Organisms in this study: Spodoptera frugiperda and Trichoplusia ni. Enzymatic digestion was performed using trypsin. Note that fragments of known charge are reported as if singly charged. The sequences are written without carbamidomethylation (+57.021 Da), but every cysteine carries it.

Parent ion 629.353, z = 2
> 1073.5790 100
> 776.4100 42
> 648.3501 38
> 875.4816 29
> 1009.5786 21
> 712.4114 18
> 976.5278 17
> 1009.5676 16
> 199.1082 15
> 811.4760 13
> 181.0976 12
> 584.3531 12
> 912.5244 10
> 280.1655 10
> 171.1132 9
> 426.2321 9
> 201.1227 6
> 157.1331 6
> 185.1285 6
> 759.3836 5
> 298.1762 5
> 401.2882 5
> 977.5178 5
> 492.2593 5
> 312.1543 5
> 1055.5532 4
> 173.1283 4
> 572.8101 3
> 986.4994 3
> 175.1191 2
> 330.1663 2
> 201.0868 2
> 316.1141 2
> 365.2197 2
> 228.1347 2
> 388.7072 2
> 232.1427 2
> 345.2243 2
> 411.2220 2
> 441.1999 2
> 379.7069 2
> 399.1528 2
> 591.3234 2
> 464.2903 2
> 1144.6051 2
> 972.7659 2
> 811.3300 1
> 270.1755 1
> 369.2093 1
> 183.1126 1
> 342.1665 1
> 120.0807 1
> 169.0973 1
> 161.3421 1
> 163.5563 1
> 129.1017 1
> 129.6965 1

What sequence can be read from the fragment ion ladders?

The precursor is at m/z 629.353, its charge is 2+, and its neutral mass is 1256.691 Da.

y series read C-terminus first; origin at water plus a proton (19.018):
y1 175.1191: +156.1013 = R
y2 232.1427: +57.0236 = G
y3 345.2243: +113.0816 = L/I
y4 492.2593: +147.0350 = M(+15.99)
y5 591.3234: +99.0641 = V
y6 648.3501: +57.0267 = G
y7 776.4100: +128.0599 = Q
y8 875.4816: +99.0716 = V
y9 976.5278: +101.0462 = T
y10 1073.5790: +97.0512 = P
y11 1144.6051: +71.0261 = A
From the last y ion up to MH+: 113.09 = L/I

The spectrum is assigned to IAPTVQGVM[Oxidation]IGR, calculated mass 1256.691 Da. Caveat: nothing in these steps tells L from I.

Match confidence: high
Matched peaks:
* 1073.5790 = y10
* 776.4100 = y7
* 648.3501 = y6
* 875.4816 = y8
* 1009.5786 = y10-CH4SO
* 712.4114 = y7-CH4SO
* 976.5278 = y9
* 199.1082 = int. PT
* 811.4760 = y8-CH4SO
* 181.0976 = int. PT-H2O
* 584.3531 = y6-CH4SO
* 912.5244 = y9-CH4SO
* 280.1655 = int. PTV-H2O
* 171.1132 = int. IG
* 426.2321 = int. PTVQ
* 201.1227 = int. TV
* 157.1331 = a2
* 185.1285 = b2
* 759.3836 = y7-NH3
* 298.1762 = int. PTV
* 492.2593 = y4
* 173.1283 = int. TV-CO
* 572.8101 = y11 2+
* 175.1191 = y1
* 365.2197 = b4-H2O
* 228.1347 = int. VQ
* 388.7072 = y7 2+
* 232.1427 = y2
* 345.2243 = y3
* 591.3234 = y5
* 464.2903 = b5-H2O
* 1144.6051 = y11
* 183.1126 = int. TV-H2O
* 169.0973 = int. AP